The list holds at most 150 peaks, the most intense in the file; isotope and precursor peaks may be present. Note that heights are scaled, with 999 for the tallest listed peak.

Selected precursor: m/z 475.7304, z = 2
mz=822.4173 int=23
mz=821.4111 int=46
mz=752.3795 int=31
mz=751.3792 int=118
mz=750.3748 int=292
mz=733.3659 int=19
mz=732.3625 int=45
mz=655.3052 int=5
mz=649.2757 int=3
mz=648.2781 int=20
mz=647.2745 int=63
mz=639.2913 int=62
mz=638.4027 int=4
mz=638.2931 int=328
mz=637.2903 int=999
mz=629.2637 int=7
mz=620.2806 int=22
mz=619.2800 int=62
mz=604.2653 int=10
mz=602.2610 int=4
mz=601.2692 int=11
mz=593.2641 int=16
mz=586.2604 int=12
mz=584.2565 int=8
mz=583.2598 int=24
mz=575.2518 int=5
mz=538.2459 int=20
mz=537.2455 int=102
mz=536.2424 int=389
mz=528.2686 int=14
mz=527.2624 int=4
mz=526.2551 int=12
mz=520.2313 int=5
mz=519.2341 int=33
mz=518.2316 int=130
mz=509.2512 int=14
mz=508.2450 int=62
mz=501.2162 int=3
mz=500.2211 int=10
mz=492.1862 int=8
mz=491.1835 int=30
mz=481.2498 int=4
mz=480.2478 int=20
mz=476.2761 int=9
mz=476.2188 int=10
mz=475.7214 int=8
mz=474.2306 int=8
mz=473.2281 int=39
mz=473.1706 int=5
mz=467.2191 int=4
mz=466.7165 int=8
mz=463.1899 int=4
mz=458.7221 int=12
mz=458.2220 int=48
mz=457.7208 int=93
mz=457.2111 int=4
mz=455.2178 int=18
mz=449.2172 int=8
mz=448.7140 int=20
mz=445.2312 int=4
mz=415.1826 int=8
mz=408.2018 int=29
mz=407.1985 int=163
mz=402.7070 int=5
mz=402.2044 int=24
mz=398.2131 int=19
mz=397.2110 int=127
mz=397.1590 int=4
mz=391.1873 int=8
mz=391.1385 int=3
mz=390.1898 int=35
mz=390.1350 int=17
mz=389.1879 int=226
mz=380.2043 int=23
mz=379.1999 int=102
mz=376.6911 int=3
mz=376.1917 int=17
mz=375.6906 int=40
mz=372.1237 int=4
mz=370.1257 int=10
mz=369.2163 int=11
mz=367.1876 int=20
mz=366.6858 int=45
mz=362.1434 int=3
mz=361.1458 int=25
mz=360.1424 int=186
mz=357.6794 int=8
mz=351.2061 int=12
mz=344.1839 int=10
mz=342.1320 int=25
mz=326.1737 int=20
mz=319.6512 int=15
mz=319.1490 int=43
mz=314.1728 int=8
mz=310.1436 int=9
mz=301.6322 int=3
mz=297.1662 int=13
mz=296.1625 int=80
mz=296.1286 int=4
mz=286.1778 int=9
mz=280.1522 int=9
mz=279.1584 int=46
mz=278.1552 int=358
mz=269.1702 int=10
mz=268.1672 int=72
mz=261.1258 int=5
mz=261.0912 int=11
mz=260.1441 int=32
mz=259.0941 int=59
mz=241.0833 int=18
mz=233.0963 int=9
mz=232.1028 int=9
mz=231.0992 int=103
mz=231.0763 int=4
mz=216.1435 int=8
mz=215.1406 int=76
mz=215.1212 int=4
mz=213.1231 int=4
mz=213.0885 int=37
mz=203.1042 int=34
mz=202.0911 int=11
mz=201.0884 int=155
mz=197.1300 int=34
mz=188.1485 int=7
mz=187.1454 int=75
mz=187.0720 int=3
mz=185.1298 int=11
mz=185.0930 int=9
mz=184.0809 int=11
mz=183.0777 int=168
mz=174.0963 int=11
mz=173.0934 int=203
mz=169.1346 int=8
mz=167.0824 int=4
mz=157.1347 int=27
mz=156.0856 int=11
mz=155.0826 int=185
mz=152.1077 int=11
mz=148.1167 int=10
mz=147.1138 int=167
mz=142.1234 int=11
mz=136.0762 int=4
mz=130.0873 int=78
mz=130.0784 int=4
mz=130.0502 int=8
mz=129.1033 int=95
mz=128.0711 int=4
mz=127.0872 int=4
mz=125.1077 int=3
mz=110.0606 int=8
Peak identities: {"129.1033": "y1-H2O", "130.0873": "y1-NH3", "147.1138": "y1", "148.1167": "y1 iso1", "157.1347": "int. AL-CO", "173.0934": "a2", "174.0963": "a2 iso1", "183.0777": "b2-H2O", "184.0809": "b2-H2O iso1", "185.1298": "int. AL", "187.1454": "int. LT-CO", "188.1485": "int. LT-CO iso1", "197.1300": "int. LT-H2O", "201.0884": "b2", "202.0911": "b2 iso1", "203.1042": "int. TE-CO", "213.0885": "int. TE-H2O", "215.1406": "int. LT", "216.1435": "int. LT iso1", "231.0992": "int. TE", "232.1028": "int. TE iso1", "233.0963": "int. EM-CO", "241.0833": "int. EE-H2O", "259.0941": "int. EE", "260.1441": "y2-H2O", "261.0912": "int. EM", "261.1258": "y2-NH3", "278.1552": "y2", "279.1584": "y2 iso1", "286.1778": "a3", "296.1625": "b3-H2O", "297.1662": "b3-H2O iso1", "310.1436": "y5-H2O++", "314.1728": "b3", "319.1490": "y5++", "319.6512": "y5++ iso1", "326.1737": "int. LTE-H2O", "342.1320": "int. TEE-H2O", "344.1839": "int. LTE", "360.1424": "int. TEE", "361.1458": "int. TEE iso1", "366.6858": "y6-H2O++", "367.1876": "y6-H2O++ iso1", "372.1237": "int. EEM-H2O", "375.6906": "y6++", "376.1917": "y6++ iso1", "376.6911": "y6++ iso2", "389.1879": "y3-H2O", "390.1350": "int. EEM", "390.1898": "y3-H2O iso1", "391.1385": "int. EEM iso1", "397.2110": "b4-H2O", "398.2131": "b4-H2O iso1", "402.2044": "y7-H2O++", "402.7070": "y7-H2O++ iso1", "407.1985": "y3", "408.2018": "y3 iso1", "473.2281": "int. LTEE", "474.2306": "int. LTEE iso1", "491.1835": "int. TEEM", "492.1862": "int. TEEM iso1", "518.2316": "y4-H2O", "519.2341": "y4-H2O iso1", "526.2551": "b5-H2O", "527.2624": "b5-H2O iso1", "536.2424": "y4", "537.2455": "y4 iso1", "538.2459": "y4 iso2", "619.2800": "y5-H2O", "620.2806": "y5-H2O iso1", "637.2903": "y5", "638.2931": "y5 iso1", "639.2913": "y5 iso2", "732.3625": "y6-H2O", "733.3659": "y6-H2O iso1", "750.3748": "y6", "751.3792": "y6 iso1", "752.3795": "y6 iso2", "821.4111": "y7", "822.4173": "y7 iso1"}
Candidate sequences:
1) EALTEEMK	99%
Chemical formula: C39H67N9O16S; Error: +3.8 ppm; Share of listed intensity explained: 84%; Precursor neutral mass: 949.446 Da; Stretches of unproven order: none

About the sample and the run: Sample origin: Homo sapiens. Digestion: trypsin. Fragmentation = HCD.